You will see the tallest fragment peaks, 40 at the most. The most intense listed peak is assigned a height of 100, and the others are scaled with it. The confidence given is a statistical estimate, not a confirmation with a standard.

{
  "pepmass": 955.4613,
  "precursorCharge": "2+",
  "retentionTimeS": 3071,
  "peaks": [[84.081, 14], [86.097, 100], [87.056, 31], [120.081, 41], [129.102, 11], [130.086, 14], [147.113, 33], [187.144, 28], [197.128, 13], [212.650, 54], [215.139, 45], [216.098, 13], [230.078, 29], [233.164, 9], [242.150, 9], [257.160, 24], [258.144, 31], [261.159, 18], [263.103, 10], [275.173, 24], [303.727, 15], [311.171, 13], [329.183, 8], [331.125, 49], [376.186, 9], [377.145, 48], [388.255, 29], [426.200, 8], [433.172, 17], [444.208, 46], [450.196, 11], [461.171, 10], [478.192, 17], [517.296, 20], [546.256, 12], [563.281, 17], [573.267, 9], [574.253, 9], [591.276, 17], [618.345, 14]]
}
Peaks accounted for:
mz,ion
147.113,y1
275.173,y2
388.255,y3
517.296,y4
618.345,y5
215.139,b2
329.183,b3
444.208,b4
591.276,b5
129.102,y1-H2O
130.086,y1-NH3
257.160,y2-H2O
258.144,y2-NH3
197.128,b2-H2O
311.171,b3-H2O
426.200,b4-H2O
573.267,b5-H2O
574.253,b5-NH3
187.144,a2
563.281,a5
216.098,int(TN)
230.078,int(ND)
233.164,int(FL-CO)
242.150,int(IQ)
261.159,int(FL)
263.103,int(DF)
331.125,int(TND)
376.186,int(DFL)
377.145,int(NDF)
478.192,int(TNDF)
84.081,imm(K-NH3)
86.097,imm(L/I)
87.056,imm(N)
120.081,imm(F)
Rank 1: LTNDFLSDSNNATEIQK
Confidence: 0.99
PTMs: none
Formula: C80H128N22O32
Calculated mass: 1908.9065 Da
Precursor error: +0.8 ppm
Backbone bonds with an ion: 9 of 16
Protein: Foldase protein PrsA (prsA, A0ABM9MS24)
Protein's organism: Fructobacillus tropaeoli
Residues whose order the peaks leave open: L1-T2, L6-A12

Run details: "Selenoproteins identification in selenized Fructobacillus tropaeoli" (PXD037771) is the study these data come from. This sample is of Fructobacillus tropaeoli origin. Recorded for this sample: strain: CRL 2034; material: cell-free extract; medium: MRSf; time: 24 h growth; extract: size-exclusion chromatography selenium peak fraction, trypsin digest. The peptides result from digestion with trypsin. Instrument: Q Exactive HF (fragmentation by HCD).